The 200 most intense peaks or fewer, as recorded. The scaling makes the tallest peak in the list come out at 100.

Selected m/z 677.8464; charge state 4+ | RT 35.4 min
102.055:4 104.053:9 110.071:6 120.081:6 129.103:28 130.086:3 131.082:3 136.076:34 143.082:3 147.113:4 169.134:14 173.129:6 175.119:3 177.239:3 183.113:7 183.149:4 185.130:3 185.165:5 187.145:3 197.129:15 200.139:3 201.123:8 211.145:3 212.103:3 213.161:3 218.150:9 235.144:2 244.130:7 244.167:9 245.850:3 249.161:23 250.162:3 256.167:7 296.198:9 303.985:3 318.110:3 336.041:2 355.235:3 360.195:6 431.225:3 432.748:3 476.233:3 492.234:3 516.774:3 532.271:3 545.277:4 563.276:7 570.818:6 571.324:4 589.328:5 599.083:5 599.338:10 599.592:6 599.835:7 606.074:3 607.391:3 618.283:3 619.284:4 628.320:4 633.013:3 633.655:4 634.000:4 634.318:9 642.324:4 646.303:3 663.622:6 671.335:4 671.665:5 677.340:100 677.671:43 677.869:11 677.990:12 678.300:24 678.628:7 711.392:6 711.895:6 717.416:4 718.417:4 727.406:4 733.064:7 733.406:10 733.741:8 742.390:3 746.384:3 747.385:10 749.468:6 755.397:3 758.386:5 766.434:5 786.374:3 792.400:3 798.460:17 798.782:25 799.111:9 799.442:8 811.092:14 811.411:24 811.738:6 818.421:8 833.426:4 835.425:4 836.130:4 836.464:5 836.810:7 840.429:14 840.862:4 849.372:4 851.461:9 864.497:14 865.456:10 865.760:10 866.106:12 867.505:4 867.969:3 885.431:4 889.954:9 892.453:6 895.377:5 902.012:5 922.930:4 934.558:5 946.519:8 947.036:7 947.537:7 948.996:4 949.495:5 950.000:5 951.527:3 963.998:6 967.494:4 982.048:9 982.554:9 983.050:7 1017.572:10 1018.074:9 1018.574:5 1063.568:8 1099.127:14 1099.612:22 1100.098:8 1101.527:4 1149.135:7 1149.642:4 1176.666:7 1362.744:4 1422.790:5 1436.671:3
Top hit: IYGTAFEKQADLDDYLFKLEEAK with an M+1 precursor (likely); alternatively IYGTAFEKQ[+0.9840]ADLDDYLFKLEEAK (unlikely)
Taxon: Acididesulfobacillus acetoxydans
Measured neutral mass: 2707.356 Da (M+1 peak)
Assigned peaks for the leading candidate:
ion	m/z
y1	147.113
y2	218.150
y4	476.233
y5	589.328
y6	717.416
y7	864.497
y7 2+	432.748
y9 2+	570.818
y12 2+	742.390
y14 2+	835.425
y19 3+	758.386
y1-H2O	129.103
y1-NH3	130.086
y2-H2O	200.139
y2-NH3	201.123
b8-H2O	892.453
a2	249.161
imm E	102.055
imm F	120.081
imm Y	136.076
a2 M+1	250.162
y9 2+ M+1	571.324
y6 M+1	718.417

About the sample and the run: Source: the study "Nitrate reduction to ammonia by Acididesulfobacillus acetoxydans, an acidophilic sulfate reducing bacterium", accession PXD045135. Origin (species): Acididesulfobacillus acetoxydans. Conditions of this sample: strain: DSM 29876; material: cells; medium: anoxic basal medium with glycerol and yeast extract; time: mid-exponential phase; treatment: sulfate as electron acceptor (20 mM sulfate). Protease: trypsin. Note that the data were acquired on Orbitrap Exploris 480 with HCD fragmentation.